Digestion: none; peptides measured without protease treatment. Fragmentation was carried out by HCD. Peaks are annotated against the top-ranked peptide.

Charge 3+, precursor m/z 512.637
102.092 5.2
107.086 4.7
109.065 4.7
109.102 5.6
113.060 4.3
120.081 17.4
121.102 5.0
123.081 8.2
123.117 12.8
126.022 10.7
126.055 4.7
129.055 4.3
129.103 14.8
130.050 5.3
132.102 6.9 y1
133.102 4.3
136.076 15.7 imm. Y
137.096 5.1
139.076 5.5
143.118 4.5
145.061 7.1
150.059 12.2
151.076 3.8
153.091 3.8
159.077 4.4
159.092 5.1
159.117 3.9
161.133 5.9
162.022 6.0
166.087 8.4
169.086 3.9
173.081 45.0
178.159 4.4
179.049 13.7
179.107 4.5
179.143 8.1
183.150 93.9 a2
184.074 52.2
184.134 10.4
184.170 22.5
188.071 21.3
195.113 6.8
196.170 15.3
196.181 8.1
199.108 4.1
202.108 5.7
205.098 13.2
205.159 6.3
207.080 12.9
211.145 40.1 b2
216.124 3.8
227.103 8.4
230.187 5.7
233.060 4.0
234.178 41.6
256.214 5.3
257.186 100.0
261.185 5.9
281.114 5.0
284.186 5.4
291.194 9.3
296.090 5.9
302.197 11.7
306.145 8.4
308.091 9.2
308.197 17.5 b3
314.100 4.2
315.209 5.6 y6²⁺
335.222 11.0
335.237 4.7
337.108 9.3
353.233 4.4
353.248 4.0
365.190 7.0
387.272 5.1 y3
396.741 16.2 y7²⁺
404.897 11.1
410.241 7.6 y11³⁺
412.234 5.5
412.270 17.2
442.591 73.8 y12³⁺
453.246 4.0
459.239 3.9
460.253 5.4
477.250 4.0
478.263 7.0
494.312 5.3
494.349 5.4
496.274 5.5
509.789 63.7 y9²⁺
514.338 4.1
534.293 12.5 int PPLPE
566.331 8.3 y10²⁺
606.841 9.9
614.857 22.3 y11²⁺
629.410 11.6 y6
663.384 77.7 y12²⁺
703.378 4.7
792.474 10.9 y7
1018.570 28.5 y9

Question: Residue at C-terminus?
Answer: L/I, leucine or isoleucine.

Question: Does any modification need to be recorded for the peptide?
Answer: No, there is none to report.

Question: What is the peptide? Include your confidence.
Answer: PLPPLPEYGGKVRL (99%)